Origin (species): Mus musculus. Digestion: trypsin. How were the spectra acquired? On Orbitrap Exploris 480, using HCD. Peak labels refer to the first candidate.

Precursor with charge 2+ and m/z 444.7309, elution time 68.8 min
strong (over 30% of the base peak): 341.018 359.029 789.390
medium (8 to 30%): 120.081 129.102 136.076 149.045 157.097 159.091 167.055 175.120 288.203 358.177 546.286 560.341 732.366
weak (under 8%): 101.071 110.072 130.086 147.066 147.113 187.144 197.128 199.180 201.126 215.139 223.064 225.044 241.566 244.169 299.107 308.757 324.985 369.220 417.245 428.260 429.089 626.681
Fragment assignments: y6 = 789.39; y4 = 546.29; a2 = 129.10; Imm-W = 159.09; y5 = 732.37; y1 = 175.12; y2 = 288.20; y5-NH3^2 = 358.18; b2 = 157.10; y3 = 417.25
Candidate: VGWEELR
Chance of being right: 99%
Also possible: none found
Molecular formula: C40H61N11O12
Calculated mass: 887.4501 Da
Bonds covered: 6 of 6
Source protein: Reticulocalbin-3 (Rcn3, Q8BH97)
Position in protein: 133-139
Residues the ladder does not order: none